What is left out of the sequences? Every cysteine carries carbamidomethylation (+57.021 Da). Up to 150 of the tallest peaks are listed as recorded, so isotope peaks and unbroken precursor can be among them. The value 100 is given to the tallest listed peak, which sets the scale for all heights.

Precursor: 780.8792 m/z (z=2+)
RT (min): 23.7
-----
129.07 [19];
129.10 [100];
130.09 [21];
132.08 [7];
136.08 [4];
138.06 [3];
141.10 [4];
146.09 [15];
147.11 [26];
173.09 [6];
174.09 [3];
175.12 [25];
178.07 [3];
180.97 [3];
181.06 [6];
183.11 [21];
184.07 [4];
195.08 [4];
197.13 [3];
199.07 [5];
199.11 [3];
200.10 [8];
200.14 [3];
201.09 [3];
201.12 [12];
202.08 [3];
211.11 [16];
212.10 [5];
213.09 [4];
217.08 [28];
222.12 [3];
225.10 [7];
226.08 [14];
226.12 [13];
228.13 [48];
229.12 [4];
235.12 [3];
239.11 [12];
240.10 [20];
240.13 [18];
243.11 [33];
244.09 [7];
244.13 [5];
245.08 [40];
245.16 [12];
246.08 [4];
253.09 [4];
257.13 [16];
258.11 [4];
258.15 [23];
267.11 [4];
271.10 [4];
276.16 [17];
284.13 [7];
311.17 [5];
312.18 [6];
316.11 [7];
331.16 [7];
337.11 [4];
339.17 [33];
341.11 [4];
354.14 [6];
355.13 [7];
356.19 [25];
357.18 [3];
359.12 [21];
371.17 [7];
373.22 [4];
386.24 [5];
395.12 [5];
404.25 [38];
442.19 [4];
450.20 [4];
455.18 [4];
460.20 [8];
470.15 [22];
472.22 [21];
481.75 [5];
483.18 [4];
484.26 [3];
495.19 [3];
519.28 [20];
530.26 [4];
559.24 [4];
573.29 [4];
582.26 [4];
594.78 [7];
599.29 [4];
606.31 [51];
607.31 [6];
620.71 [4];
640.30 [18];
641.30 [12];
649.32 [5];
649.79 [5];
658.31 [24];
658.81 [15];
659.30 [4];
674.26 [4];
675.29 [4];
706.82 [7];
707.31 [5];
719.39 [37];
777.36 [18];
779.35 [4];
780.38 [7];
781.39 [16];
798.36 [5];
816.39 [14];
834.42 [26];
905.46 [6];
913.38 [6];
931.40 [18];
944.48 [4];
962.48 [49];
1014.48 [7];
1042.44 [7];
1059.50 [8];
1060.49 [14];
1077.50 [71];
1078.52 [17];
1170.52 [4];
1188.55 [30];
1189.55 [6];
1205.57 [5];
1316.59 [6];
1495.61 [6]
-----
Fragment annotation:
| m/z | ion |
|---|---|
| 147.11 | y1+ +K |
| 276.16 | y2+ +E |
| 404.25 | y3+ +K |
| 519.28 | y4+ +D |
| 606.31 | y5+ +S |
| 719.39 | y6+ +I |
| 834.42 | y7+ +D |
| 905.46 | y8+ +A |
| 962.48 | y9+ +G |
| 481.75 | y9++ |
| 1077.50 | y10+ +N(+0.98) |
| 1205.57 | y11+ +Q |
| 228.13 | b2+ +LN |
| 356.19 | b3+ +Q |
| 484.26 | b4+ +Q |
| 129.10 | y1-H2O+ |
| 130.09 | y1-NH3+ |
| 258.15 | y2-H2O+ |
| 386.24 | y3-H2O+ |
| 1059.50 | y10-H2O+ |
| 1060.49 | y10-NH3+ |
| 530.26 | y10-H2O++ |
| 1188.55 | y11-NH3+ |
| 594.78 | y11-NH3++ |
| 1316.59 | y12-NH3+ |
| 658.31 | y12-H2O++ |
| 211.11 | b2-NH3+ |
| 339.17 | b3-NH3+ |
| 582.26 | b5-NH3+ |
| 200.14 | a2+ |
| 129.07 | GA internal |
| 183.11 | IS-H2O internal |
| 201.12 | IS internal |
| 229.12 | DI internal |
| 243.11 | NQ internal |
| 244.09 | QN(+0.98) internal |
| 244.13 | DK internal |
| 257.13 | QQ internal |
| 331.16 | SDK internal |
| 359.12 | N(+0.98)GAD internal |
| 371.17 | NQQ internal |
| 460.20 | SDKE internal |
| 607.31 | y5+ iso1 |
| 658.81 | y12-H2O++ iso1 |
| 1189.55 | y11-NH3+ iso1 |
Match: LNQQN(+0.98)GADISDKEK
Confidence in the match: confident, 99%
Theoretical neutral mass: 1559.7427 Da
Bond coverage: 12 of 13
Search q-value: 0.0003
Source protein: Leucine Rich Repeat domain protein (TDE_1660, Q73M50)
Residues: 94-107
Taxon: Treponema denticola
Precursor neutral mass: 1559.744 Da
Order not shown by the fragments: L1-N2

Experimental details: Sample: Treponema denticola ATCC 35405. Recorded for this sample: strain: ATCC 35405. Digested with trypsin. Run on Q Exactive, fragmented with HCD.